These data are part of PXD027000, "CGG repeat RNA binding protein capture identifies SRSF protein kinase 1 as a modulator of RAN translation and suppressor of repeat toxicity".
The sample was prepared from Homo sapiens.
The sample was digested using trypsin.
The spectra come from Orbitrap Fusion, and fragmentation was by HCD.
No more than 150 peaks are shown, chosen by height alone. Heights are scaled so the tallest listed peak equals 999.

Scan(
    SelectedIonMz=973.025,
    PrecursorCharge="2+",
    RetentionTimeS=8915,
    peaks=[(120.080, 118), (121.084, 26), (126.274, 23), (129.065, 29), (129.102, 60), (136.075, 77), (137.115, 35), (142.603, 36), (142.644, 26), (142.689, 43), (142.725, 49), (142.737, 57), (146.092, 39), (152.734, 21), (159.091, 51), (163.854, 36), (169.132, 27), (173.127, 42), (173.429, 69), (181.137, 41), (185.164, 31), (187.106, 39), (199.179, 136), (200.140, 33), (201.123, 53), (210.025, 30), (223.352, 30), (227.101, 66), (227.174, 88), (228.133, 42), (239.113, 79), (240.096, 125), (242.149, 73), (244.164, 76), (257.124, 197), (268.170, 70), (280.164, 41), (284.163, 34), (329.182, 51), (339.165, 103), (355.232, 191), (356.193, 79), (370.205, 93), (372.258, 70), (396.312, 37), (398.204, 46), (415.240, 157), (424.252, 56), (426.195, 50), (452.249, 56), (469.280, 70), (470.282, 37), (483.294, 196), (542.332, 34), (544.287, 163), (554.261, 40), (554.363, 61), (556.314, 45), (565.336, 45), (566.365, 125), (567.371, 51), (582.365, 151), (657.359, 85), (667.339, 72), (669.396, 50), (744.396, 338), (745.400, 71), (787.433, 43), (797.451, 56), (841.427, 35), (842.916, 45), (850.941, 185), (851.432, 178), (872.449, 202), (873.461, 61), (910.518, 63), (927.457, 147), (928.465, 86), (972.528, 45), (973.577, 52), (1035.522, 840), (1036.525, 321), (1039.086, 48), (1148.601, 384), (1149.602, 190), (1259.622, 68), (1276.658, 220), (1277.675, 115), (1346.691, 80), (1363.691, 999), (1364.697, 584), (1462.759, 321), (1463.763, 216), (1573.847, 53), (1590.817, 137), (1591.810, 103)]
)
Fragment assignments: imm. F at 120.080, imm. F isotope at 121.084, imm. Y at 136.075, internal-SI-CO at 173.127, y1 at 181.137, internal-VS at 187.106, a2 at 199.179, internal-QV-CO at 200.140, internal-SI at 201.123, b2 at 227.174, internal-QV at 228.133, internal-LQ at 242.149, internal-QQ at 257.124, y2 at 268.170, internal-SQI at 329.182, b3 at 355.232, internal-QQV at 356.193, internal-LQQ at 370.205, y3 at 415.240, b4 at 483.294, y4 at 544.287, a5 at 554.363, b5-NH3 at 565.336, b5 at 582.365, y5 at 657.359, b6 at 669.396, y6 at 744.396, y6 isotope at 745.400, b7 at 797.451, y14-H2O(2+) at 850.941, y7 at 872.449, b8 at 910.518, y8 at 1035.522, y8 isotope at 1036.525, y9 at 1148.601, y9 isotope at 1149.602, y10-NH3 at 1259.622, y10 at 1276.658, y11-NH3 at 1346.691, y11 at 1363.691, y11 isotope at 1364.697, y12 at 1462.759, y12 isotope at 1463.763, y13 at 1590.817, y13 isotope at 1591.810
Possible sequences: {"LLQQVSQIYQSIEFSR(+6)": "near certain"}
Modifications: a heavy SILAC label on R16
Calculated monoisotopic mass: 1944.0412 Da
Protein: Eukaryotic translation initiation factor 3 subunit A (EIF3A, Q14152)
Residues: 439-454
Taxon: Homo sapiens
Measured neutral mass: 1944.035 Da
Residues the ladder does not order: none